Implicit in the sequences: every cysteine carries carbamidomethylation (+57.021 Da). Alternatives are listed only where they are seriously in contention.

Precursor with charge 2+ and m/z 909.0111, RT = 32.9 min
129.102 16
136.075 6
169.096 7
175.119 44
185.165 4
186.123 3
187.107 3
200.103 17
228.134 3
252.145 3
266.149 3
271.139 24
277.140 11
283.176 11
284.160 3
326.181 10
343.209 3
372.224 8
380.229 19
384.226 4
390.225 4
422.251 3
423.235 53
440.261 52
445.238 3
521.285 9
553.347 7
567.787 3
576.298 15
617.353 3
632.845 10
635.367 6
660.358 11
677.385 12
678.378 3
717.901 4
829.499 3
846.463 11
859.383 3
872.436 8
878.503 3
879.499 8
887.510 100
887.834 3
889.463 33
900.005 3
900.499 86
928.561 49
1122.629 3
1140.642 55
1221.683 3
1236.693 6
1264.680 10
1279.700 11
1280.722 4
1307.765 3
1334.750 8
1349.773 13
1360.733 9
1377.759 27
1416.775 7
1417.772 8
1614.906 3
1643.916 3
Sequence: [+43.0058]-GVALHRPDVYLLPPAR (almost certain, 99%)
Modified residues: carbamylation on the N-terminus
Monoisotopic mass: 1816.0108 Da
Error: -1.7 ppm
Share of listed intensity explained: 71%
Bonds covered: 12 of 15
Neutral mass: 1816.008 Da
Residues the ladder does not order: G1-V2, P7-D8, P14-A15
Marked peaks:
precursor-17^2 900.499
y10 1140.642
y4-17 423.235
y4 440.261
y8 928.561
y1 175.119
b8 889.463
b12 1377.759
b3 271.139
b2 200.103
b10^2 576.298
a12 1349.773
b6 677.385
b6-17 660.358
y11-17 1279.700
y3-17 326.181
b11^2 632.845
b11 1264.680
b12-17 1360.733
b5 521.285
y12-17 isotope 1417.772
b8-17 872.436
y12-17 1416.775
y5 553.347
internal-PA 169.096
Y immonium 136.075
a11 1236.693
b4 384.226
y10-18 1122.629
y7 829.499
y4-18 422.251
b8^2 445.238
y3 343.209
internal-PPA 266.149
precursor-18^2 900.005
b10-17^2 567.787

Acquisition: The sample derives from Homo sapiens. The sample: material: lung tissue; clinical group: lung squamous cell carcinoma tumor; method: label-free LC-MS/MS, Q Exactive, basic reversed-phase fractionation; fraction: bRPLC fraction 08. The protein sample was treated with trypsin for digestion. Fragmented using HCD.